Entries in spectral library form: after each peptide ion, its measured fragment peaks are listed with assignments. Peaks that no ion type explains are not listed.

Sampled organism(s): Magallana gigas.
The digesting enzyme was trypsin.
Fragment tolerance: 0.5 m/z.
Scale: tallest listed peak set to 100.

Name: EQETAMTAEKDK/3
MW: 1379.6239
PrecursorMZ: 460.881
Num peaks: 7
240.19 21 b2-H2O
411.61 26 y7²⁺
447.40 37 y8²⁺
497.91 48 y9²⁺
501.30 7 y4-H2O
553.44 18 y10-H2O²⁺
562.41 100 y10²⁺
Probability correct: 99%

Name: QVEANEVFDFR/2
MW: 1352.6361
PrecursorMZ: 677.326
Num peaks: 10
322.30 7 y2
437.31 7 y3
584.31 9 y4
654.34 8 b6-NH3
666.33 8 y5-NH3
668.73 100 precursor-H2O²⁺
753.36 7 b7-NH3
770.30 17 b7
771.31 7 b7+i
1126.49 4 y9
Probability correct: 95%